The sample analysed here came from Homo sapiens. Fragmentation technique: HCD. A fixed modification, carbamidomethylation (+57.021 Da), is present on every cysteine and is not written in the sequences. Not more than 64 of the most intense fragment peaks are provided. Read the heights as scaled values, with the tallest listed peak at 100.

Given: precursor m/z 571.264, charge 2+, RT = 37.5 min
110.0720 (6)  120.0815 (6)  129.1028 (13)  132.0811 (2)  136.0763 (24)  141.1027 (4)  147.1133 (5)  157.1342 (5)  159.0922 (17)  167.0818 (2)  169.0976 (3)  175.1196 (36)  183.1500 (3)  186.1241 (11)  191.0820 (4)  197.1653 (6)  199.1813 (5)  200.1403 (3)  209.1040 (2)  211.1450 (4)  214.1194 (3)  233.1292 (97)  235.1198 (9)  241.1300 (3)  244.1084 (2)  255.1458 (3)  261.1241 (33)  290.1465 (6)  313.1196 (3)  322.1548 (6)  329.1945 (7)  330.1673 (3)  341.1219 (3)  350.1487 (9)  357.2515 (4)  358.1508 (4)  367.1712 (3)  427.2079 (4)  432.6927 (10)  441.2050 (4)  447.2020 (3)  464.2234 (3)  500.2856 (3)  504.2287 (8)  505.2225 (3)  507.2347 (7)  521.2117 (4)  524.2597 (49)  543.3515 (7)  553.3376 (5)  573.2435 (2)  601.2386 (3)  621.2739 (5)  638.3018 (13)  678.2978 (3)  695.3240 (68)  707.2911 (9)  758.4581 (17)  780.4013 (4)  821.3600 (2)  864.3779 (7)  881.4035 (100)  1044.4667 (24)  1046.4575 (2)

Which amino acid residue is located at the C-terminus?
R = arginine.

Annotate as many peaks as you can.
175.1196 y1, 290.1465 y2, 427.2079 y3, 524.2597 y4, 638.3018 y5, 695.3240 y6, 881.4035 y7, 441.2050 y7++, 1044.4667 y8, 261.1241 b2, 447.2020 b3, 504.2287 b4, 507.2347 y4-NH3, 621.2739 y5-NH3, 678.2978 y6-NH3, 864.3779 y7-NH3, 432.6927 y7-NH3++, 601.2386 b5-NH3, 233.1292 a2, 235.1198 int(PH), 244.1084 int(WG), 322.1548 int(YW-CO), 350.1487 int(YW), 358.1508 int(WGN), 521.2117 int(YWGN), 110.0720 imm H, 136.0763 imm Y, 159.0922 imm W

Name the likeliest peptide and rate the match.
PYWGNPHDR
Match probability: 99%
Also possible: none found